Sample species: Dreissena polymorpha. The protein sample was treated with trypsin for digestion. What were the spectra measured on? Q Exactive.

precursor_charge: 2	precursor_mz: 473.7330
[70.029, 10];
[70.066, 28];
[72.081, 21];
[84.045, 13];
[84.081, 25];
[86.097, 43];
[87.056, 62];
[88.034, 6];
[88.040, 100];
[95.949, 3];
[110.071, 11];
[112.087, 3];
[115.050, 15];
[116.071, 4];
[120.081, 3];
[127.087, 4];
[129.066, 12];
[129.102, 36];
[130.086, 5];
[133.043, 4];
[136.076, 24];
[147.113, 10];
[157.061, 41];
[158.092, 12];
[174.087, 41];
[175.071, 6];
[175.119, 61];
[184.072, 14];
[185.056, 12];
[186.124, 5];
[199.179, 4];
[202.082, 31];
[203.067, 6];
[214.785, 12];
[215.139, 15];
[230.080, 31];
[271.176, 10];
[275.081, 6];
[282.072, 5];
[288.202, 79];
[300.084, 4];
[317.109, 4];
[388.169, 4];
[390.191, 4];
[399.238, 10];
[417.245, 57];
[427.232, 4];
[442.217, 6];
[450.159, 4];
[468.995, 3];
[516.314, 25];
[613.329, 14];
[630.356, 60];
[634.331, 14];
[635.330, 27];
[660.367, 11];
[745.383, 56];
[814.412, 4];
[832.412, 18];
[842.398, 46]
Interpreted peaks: 72.081 [imm. V], 84.045 [imm. E-H2O], 86.097 [imm. L/I], 87.056 [a_1], 88.040 [imm. D], 112.087 [imm. R-NH3], 158.092 [y_1-NH3], 174.087 [a_2], 175.071 [int(SD-CO)], 175.119 [y_1], 184.072 [b_2-H2O], 185.056 [b_2-NH3], 202.082 [b_2], 203.067 [int(SD)], 271.176 [y_2-NH3], 288.202 [y_2], 300.084 [b_3-NH3], 317.109 [b_3], 399.238 [y_3-H2O], 417.245 [y_3], 516.314 [y_4], 613.329 [y_5-NH3], 630.356 [y_5], 745.383 [y_6], 814.412 [y_7-H2O], 832.412 [y_7]
Best hit: NSDNVEIR
Assignment confidence: firm, 99%
PTMs: none; Calculated monoisotopic mass: 945.4516 Da; Error: -0.1 ppm; Share of listed intensity explained: 64%; Backbone bonds with an ion: 7 of 7; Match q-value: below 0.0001; Neutral mass: 945.451 Da; Residues the ladder does not order: none